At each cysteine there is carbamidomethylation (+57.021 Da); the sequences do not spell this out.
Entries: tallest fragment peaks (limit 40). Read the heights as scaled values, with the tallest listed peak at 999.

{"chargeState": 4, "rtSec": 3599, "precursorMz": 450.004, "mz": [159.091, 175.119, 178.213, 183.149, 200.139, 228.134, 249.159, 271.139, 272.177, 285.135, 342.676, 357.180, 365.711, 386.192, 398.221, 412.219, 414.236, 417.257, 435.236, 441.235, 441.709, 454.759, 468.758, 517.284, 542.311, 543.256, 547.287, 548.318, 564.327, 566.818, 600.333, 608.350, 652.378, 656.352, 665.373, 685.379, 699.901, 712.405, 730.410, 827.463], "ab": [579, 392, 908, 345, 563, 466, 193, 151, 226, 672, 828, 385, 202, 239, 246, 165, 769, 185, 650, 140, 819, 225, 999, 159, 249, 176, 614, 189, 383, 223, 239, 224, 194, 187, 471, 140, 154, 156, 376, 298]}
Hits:
* FHLGDRPIPVTFK[GG]R [99%]
Mods: a diglycine remnant of ubiquitin on K13
Bond coverage: 9 of 13
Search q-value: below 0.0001
Source protein: TraB domain-containing protein (TRABD, Q9H4I3)
Organism: Homo sapiens
Observed mass: 1795.987 Da
Ion assignments:
468.758 → b8²⁺
285.135 → b2
665.373 → y4
175.119 → y1
564.327 → y3
398.221 → b3
566.818 → b10²⁺
417.257 → y2
412.219 → b7²⁺
517.284 → b9²⁺

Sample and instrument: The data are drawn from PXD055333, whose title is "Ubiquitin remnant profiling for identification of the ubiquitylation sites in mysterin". Material from Homo sapiens was analysed. Conditions of this sample: strain: HEK293T; material: cells; genotype: mysterin wild type overexpression; extract: K-ε-GG ubiquitin remnant peptide enrichment. Digestion: trypsin. Spectra were recorded on Orbitrap Fusion Lumos using HCD fragmentation.